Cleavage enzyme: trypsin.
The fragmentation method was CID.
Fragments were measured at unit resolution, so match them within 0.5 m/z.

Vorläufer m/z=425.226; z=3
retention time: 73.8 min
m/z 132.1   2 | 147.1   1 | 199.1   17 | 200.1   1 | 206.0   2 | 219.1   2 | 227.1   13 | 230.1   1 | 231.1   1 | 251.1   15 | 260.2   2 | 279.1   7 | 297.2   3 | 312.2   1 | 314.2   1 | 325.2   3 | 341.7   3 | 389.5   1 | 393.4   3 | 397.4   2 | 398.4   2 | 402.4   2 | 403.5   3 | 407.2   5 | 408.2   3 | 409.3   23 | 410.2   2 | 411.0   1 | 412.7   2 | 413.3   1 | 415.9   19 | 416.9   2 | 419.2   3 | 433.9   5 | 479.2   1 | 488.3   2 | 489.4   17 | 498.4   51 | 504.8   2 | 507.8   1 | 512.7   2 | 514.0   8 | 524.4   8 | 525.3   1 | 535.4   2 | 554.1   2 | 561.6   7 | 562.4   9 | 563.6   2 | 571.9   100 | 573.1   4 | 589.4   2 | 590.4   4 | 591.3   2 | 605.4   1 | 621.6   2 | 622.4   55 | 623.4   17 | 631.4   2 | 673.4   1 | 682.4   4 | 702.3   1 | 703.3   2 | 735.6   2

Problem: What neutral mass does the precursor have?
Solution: 1272.656 Da, where the mass equals 3 times (m/z − 1.00728).

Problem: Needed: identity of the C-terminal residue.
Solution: Lysine, written K.

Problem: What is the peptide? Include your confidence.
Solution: {"MFEAIGHEVIK": "99%"}

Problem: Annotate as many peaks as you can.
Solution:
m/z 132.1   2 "none" | 147.1   1 "none" | 199.1   17 "none" | 200.1   1 "none" | 206.0   2 "none" | 219.1   2 "none" | 227.1   13 "none" | 230.1   1 "none" | 231.1   1 "none" | 251.1   15 "a(2)+" | 260.2   2 "none" | 279.1   7 "b(2)+" | 297.2   3 "none" | 312.2   1 "none" | 314.2   1 "none" | 325.2   3 "b(6)++" | 341.7   3 "y(6)++" | 389.5   1 "none" | 393.4   3 "none" | 397.4   2 "none" | 398.4   2 "y(7)++" | 402.4   2 "none" | 403.5   3 "none" | 407.2   5 "none" | 408.2   3 "none" | 409.3   23 "none" | 410.2   2 "none" | 411.0   1 "none" | 412.7   2 "none" | 413.3   1 "none" | 415.9   19 "none" | 416.9   2 "none" | 419.2   3 "none" | 433.9   5 "y(8)++" | 479.2   1 "none" | 488.3   2 "none" | 489.4   17 "y(9)-H2O++" | 498.4   51 "y(9)++" | 504.8   2 "none" | 507.8   1 "none" | 512.7   2 "none" | 514.0   8 "none" | 524.4   8 "none" | 525.3   1 "none" | 535.4   2 "none" | 554.1   2 "none" | 561.6   7 "none" | 562.4   9 "none" | 563.6   2 "none" | 571.9   100 "y(10)++" | 573.1   4 "none" | 589.4   2 "none" | 590.4   4 "none" | 591.3   2 "none" | 605.4   1 "none" | 621.6   2 "none" | 622.4   55 "none" | 623.4   17 "none" | 631.4   2 "none" | 673.4   1 "none" | 682.4   4 "y(6)+" | 702.3   1 "none" | 703.3   2 "none" | 735.6   2 "none"

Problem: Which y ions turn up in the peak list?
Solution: y6, y7, y8, y9 and y10.

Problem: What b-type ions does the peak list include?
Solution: b2 and b6.

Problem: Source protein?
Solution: Ribosomal large subunit pseudouridine synthase B (rluB, P35159), residues 193 to 203.